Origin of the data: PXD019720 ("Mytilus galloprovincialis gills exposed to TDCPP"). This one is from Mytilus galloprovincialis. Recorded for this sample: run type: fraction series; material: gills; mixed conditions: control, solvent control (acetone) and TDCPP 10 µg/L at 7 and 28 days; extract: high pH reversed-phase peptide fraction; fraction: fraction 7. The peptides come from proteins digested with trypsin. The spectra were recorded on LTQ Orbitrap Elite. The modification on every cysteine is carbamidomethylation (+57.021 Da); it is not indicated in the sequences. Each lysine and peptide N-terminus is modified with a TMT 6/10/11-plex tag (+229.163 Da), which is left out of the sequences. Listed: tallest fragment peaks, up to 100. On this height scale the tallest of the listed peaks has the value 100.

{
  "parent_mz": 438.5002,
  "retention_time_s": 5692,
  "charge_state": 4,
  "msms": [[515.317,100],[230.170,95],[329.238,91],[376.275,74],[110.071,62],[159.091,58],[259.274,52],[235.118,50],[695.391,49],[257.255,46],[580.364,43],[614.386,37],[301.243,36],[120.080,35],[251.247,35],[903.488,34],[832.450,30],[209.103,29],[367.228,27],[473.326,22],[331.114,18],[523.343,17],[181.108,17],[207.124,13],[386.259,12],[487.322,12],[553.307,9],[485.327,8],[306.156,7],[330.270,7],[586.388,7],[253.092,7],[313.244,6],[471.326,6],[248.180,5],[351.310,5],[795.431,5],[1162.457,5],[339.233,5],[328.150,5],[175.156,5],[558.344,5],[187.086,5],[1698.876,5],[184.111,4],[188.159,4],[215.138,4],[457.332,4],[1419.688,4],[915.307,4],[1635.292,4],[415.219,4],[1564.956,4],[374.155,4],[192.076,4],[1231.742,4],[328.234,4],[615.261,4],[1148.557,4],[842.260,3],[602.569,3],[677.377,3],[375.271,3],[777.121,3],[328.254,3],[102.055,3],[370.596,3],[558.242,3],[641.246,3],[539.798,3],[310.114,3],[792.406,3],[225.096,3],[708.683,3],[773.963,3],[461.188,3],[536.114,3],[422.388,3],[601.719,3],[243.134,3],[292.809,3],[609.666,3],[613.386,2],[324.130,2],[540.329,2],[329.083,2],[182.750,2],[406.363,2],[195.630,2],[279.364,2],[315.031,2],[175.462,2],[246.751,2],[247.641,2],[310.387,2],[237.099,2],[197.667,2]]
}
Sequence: VWVPHAHDGFK
Confidence: 99%
PTMs: only the fixed ones
Chemical formula: C78[13C]8H125N19[15N]2O18
Error: -0.2 ppm
Explained intensity: 68%
Cleavages seen: 9 of 10
Protein match: Myosin VI (MGAL_10B023042, A0A8B6H0Z6)
Protein positions: 7-17
Organism: Mytilus galloprovincialis
Observed mass: 1749.972 Da
Order not fixed by the main ion series: P4-H5
Peak labels: 376.275 -> y1 | 523.343 -> y2 | 580.364 -> y3 | 695.391 -> y4 | 832.450 -> y5 | 903.488 -> y6 | 329.238 -> b1 | 515.317 -> b2 | 614.386 -> b3 | 677.377 -> y4-H2O | 301.243 -> a1 | 487.322 -> a2 | 586.388 -> a3 | 181.108 -> int. HA-CO | 207.124 -> int. PH-CO | 209.103 -> int. HA | 225.096 -> int. HD-CO | 235.118 -> int. PH | 253.092 -> int. HD | 306.156 -> int. PHA | 310.114 -> int. HDG | 324.130 -> int. AHD | 461.188 -> int. HAHD | 558.242 -> int. PHAHD | 615.261 -> int. PHAHDG | 110.071 -> imm H | 120.080 -> imm F | 159.091 -> imm W | 230.170 -> cleaved tag